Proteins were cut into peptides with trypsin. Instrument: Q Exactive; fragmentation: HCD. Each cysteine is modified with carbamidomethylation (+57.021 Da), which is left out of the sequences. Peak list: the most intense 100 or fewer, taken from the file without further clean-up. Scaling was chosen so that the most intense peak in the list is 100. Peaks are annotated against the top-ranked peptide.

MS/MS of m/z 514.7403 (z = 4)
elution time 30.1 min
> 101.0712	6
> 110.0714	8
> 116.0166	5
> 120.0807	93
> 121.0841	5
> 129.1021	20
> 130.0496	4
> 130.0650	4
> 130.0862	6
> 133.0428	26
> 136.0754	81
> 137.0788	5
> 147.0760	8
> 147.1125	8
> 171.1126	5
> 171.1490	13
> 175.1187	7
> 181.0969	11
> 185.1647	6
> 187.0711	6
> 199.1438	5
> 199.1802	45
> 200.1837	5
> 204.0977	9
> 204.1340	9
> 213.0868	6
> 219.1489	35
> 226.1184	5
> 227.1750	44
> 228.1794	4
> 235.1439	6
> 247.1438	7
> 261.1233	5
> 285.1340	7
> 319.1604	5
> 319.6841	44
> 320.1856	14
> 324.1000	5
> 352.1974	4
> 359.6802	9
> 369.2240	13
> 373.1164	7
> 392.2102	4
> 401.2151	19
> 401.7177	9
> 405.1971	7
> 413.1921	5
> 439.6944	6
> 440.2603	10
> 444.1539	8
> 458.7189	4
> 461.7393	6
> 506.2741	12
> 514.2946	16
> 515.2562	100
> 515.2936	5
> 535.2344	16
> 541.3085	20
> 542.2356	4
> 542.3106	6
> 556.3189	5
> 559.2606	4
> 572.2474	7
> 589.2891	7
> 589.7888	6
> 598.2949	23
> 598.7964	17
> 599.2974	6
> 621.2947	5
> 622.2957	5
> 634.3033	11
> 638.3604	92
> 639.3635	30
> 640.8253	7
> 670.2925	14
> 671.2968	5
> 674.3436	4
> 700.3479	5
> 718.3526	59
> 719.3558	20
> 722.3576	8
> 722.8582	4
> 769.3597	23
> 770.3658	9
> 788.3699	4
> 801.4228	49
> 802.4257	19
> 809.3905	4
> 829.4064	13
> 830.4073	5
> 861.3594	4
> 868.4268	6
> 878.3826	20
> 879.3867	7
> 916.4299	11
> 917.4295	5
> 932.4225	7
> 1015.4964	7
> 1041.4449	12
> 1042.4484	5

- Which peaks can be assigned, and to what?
  101.0712: imm Q, 110.0714: imm H, 120.0807: imm F, 121.0841: imm F M+1, 129.1021: y(1)-H2O, 130.0862: y(1)-NH3, 133.0428: imm C(cam), 136.0754: imm Y, 137.0788: imm Y M+1, 147.1125: y(1), 219.1489: a(2), 247.1438: b(2), 359.6802: y(6)++, 373.1164: internal CPD, 413.1921: internal FHQ, 439.6944: y(7)++, 444.1539: internal PDCA, 458.7189: b(7)++, 506.2741: y(4), 542.2356: internal FHQE, 572.2474: internal PDCAK, 621.2947: y(5), 700.3479: y(6)-H2O, 718.3526: y(6), 719.3558: y(6) M+1, 788.3699: b(6), 861.3594: y(7)-NH3, 878.3826: y(7), 879.3867: y(7) M+1, 916.4299: b(7), 917.4295: b(7) M+1, 1015.4964: b(8), 1041.4449: y(8), 1042.4484: y(8) M+1

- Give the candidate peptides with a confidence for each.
  FVFHQEQVYCPDCAKK
Reliability: very strong
Probably co-isolated: IIYPTAPPR (2+, m/z 514.30): 175.1187: y(1), 227.1750: b(2), 369.2240: y(3), 440.2603: y(4), 541.3085: y(5), 638.3604: y(6), 801.4228: y(7)